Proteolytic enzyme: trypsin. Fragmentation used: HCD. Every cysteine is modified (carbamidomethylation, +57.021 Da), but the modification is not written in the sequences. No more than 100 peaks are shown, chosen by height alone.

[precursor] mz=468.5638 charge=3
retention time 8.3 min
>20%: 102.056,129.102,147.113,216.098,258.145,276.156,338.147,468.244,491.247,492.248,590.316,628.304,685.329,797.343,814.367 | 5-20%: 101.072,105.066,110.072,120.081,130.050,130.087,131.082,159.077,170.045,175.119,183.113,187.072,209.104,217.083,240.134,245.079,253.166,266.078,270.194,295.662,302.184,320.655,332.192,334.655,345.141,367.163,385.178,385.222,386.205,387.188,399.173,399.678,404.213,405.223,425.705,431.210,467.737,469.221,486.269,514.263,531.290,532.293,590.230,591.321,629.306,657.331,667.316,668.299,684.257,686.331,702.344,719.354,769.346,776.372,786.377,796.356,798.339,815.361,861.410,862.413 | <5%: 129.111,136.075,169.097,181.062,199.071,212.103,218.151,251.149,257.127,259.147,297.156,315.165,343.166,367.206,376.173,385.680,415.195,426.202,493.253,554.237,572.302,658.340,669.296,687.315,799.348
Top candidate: IRDENGEVSQEK (99%)
Mass error: +0.5 ppm
Explained intensity: 67%
Bond coverage: 10 of 11
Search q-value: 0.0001
Peak assignments:
101.07	Imm-Q
102.06	Imm-E
129.10	y1-H2O
130.09	y1-NH3
147.11	y1
159.08	int GE-CO
187.07	int GE
216.10	int SQ
217.08	int DE-CO
245.08	int DE
253.17	b2-NH3
258.15	y2-H2O
259.15	y2-H2O 13C
270.19	b2
276.16	y2
295.66	y5^2
297.16	int VSQ-H2O
315.17	int VSQ
334.66	b6-NH3^2
343.17	b6^2
345.14	int SQE
367.21	b3-H2O
385.22	b3
386.21	y3-H2O
387.19	y3-NH3
399.17	b7-NH3^2
399.68	b7-NH3^2 13C
404.21	y3
486.27	a4
491.25	y4
492.25	y4 13C
493.25	y4 13C2
514.26	b4
572.30	y5-H2O
590.32	y5
591.32	y5 13C
628.30	b5
629.31	b5 13C
657.33	a6
658.34	a6 13C
667.32	b6-H2O
668.30	b6-NH3
685.33	b6
686.33	b6 13C
702.34	y6-NH3
719.35	y6
776.37	y7
786.38	a7
796.36	b7-H2O
797.34	b7-NH3
814.37	b7